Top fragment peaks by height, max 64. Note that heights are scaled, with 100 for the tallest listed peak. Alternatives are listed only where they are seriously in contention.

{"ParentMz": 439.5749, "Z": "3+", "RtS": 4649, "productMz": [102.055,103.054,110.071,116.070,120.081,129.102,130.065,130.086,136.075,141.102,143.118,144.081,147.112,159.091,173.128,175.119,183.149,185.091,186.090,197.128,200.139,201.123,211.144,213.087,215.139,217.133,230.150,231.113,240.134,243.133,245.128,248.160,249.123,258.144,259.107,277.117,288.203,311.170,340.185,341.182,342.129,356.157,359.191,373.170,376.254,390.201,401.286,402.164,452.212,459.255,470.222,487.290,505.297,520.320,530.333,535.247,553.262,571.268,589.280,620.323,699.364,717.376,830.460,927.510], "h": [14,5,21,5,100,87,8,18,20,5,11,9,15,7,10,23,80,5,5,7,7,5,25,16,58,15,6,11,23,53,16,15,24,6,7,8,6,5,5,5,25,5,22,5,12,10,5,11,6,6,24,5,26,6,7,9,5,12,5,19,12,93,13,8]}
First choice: IEFPLPDEKTK
Estimated confidence: 0.99
Mods: none; Precursor mass error: +0.4 ppm; Matched intensity: 79%; Bond coverage: 9 of 10; Protein match: 26S proteasome regulatory subunit 4 (PSMC1, P62191); Location: 351-361; Precursor neutral mass: 1315.703 Da; Residues the ladder does not order: I1-E2
Annotated peaks: Imm-E at 102.055; y2-NH3++ at 116.070; Imm-F at 120.081; y1-H2O at 129.102; y1-NH3 at 130.086; y1 at 147.112; int(PL-CO) at 183.149; int(PD-CO) at 185.091; int(PL) at 211.144; int(PD) at 213.087; a2 at 215.139; int(FP-CO) at 217.133; y2-H2O at 230.150; int(EK-H2O) at 240.134; b2 at 243.133; int(FP) at 245.128; y2 at 248.160; int(EF-CO) at 249.123; int(EK) at 258.144; int(EF-H2O) at 259.107; int(EF) at 277.117; int(PDE) at 342.129; y6++ at 359.191; int(DEK) at 373.170; y3 at 376.254; b3 at 390.201; int(PDEK) at 470.222; y4-H2O at 487.290; y4 at 505.297; int(PDEKT) at 571.268; y5 at 620.323; y6-H2O at 699.364; y6 at 717.376; y7 at 830.460; y8 at 927.510

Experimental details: This sample is of Homo sapiens origin. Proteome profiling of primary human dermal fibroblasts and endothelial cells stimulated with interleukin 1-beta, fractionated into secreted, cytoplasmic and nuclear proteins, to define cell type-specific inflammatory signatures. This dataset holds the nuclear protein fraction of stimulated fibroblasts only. Conditions of this sample: material: fibroblast cells; treatment: interleukin 1-beta; extract: nuclear protein fraction; method: data-dependent LC-MS/MS, Q Exactive, label-free. For digestion, trypsin was used. Fragmentation by HCD.